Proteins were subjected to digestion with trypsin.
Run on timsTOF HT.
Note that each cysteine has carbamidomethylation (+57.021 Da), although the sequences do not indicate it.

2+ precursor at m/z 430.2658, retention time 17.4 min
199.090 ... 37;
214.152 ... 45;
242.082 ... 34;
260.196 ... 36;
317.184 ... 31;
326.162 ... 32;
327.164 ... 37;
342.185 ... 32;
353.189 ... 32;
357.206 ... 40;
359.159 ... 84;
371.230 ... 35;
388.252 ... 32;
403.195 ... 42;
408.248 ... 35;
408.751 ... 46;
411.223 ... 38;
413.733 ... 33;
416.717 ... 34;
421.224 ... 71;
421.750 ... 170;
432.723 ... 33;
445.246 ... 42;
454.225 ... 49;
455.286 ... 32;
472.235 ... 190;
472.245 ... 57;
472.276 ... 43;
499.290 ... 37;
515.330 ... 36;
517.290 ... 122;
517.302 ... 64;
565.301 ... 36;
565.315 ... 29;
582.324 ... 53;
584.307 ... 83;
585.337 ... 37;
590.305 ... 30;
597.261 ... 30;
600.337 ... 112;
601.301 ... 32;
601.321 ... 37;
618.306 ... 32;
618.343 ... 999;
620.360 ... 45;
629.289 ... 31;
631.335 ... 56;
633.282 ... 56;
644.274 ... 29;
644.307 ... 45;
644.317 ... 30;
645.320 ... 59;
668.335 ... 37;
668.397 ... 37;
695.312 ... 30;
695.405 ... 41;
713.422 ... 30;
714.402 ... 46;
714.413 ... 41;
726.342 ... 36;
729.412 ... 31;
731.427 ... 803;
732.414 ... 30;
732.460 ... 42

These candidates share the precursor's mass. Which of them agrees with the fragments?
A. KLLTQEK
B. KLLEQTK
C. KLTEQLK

C fits best. The number of matched b and y ions is 3 for A, 3 for B and 8 for C.

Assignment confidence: 0.99
Peaks accounted for: 260.196 -> y2, 388.252 -> y3, 517.302 -> y4, 618.343 -> y5, 731.427 -> y6, 472.276 -> b4, 600.337 -> b5, 713.422 -> b6, 371.230 -> y3-NH3, 499.290 -> y4-H2O, 601.321 -> y5-NH3, 714.402 -> y6-NH3, 582.324 -> b5-H2O, 695.405 -> b6-H2O, 421.750 -> parent-NH3++, 359.159 -> internal TEQ